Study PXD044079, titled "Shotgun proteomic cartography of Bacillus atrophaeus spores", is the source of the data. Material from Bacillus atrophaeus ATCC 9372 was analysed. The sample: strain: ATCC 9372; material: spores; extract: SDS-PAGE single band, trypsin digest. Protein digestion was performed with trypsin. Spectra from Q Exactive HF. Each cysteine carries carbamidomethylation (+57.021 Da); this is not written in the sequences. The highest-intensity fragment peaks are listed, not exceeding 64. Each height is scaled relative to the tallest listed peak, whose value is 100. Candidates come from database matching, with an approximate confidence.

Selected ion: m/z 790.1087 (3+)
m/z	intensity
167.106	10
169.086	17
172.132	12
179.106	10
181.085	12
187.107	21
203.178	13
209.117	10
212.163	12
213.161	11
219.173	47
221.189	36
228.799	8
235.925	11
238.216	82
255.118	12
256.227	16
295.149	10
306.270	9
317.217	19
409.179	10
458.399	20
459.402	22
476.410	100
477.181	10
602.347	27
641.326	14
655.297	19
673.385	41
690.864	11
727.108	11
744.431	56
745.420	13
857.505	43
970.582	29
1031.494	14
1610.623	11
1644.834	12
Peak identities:
y3 +GIK 317.217
y6 +GLD 602.347
y7 +A 673.385
y9 +LA 857.505
y10 +L 970.582
b2 +SV 187.107
b7 655.297
What it could be: {"SVDPAANPYLALSVLLAAGLDGIK": "good"}
PTMs: none
Molecular formula: C108H178N26O33
Monoisotopic mass: 2367.3050 Da
Precursor mass error: -0.3 ppm
Protein: Glutamine synthetase (BATR1942_06540, A0ABM5LWZ5)
Species: Bacillus atrophaeus
Neutral mass: 2367.304 Da